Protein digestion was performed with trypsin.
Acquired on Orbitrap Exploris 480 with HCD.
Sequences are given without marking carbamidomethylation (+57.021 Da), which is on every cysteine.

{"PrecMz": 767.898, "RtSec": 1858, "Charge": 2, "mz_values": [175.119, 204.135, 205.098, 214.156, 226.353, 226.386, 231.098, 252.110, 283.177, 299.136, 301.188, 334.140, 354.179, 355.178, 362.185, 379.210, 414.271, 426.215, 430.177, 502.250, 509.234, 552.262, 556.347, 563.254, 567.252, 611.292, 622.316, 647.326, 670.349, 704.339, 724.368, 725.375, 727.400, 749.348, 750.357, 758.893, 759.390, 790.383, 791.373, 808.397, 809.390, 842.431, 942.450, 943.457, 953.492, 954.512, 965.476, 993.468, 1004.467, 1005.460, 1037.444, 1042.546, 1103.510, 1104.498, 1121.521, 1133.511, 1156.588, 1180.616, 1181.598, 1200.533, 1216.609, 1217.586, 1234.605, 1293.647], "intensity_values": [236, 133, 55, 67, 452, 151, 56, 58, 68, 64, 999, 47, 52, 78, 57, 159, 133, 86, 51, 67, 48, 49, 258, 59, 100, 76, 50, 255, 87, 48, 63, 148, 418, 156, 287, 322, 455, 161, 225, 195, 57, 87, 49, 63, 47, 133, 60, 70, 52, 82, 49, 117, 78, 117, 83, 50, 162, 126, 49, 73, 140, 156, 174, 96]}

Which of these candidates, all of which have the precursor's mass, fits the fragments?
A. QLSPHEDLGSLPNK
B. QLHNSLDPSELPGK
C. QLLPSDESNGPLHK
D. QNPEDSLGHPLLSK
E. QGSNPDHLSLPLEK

Select B (QLHNSLDPSELPGK). Matching b and y ions: 2 for A, 13 for B, 2 for C, 0 for D and 0 for E.

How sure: very strong
Fragment annotation:
204.135	y2
214.156	a2
252.110	int(HN)
283.177	y3-H2O
301.188	y3
362.185	b3-NH3
379.210	b3
414.271	y4
552.262	b10-H2O++
563.254	b5-NH3
647.326	y12++
727.400	y7
758.893	precursor-H2O++
759.390	precursor-NH3++
790.383	b7-H2O
791.373	b7-NH3
808.397	b7
842.431	y8
1042.546	y10
1103.510	b10-H2O
1104.498	b10-NH3
1121.521	b10
1156.588	y11
1216.609	b11-H2O
1217.586	b11-NH3
1234.605	b11
1293.647	y12